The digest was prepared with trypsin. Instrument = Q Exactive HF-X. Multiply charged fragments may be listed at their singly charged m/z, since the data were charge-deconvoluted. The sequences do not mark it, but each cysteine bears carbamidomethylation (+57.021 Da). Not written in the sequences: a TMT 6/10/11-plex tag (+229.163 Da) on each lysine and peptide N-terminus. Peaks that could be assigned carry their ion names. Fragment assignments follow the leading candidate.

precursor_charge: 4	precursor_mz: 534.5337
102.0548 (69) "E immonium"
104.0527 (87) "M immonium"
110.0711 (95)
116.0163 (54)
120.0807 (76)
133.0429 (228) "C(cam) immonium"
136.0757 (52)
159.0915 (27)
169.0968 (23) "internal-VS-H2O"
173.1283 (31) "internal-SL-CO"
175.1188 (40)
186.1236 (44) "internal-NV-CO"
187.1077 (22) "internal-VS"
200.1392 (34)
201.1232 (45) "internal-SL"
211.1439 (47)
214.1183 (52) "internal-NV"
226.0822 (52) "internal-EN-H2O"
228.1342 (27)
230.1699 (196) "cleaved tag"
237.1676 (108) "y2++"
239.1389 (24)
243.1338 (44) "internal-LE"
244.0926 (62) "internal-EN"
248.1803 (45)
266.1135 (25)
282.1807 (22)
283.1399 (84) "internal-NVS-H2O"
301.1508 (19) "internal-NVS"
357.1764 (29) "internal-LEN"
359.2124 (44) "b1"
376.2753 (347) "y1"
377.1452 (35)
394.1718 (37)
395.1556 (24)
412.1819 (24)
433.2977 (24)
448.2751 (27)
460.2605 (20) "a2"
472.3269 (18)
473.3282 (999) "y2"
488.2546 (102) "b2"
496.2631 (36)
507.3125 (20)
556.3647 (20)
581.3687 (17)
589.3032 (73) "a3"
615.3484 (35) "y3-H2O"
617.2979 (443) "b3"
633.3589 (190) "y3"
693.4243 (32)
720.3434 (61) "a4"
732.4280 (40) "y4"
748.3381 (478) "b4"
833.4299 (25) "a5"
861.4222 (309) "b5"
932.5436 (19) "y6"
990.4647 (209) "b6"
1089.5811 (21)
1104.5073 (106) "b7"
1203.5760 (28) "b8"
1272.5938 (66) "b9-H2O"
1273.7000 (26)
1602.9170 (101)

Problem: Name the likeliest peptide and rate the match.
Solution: EEEMLENVSLVCPK - 99%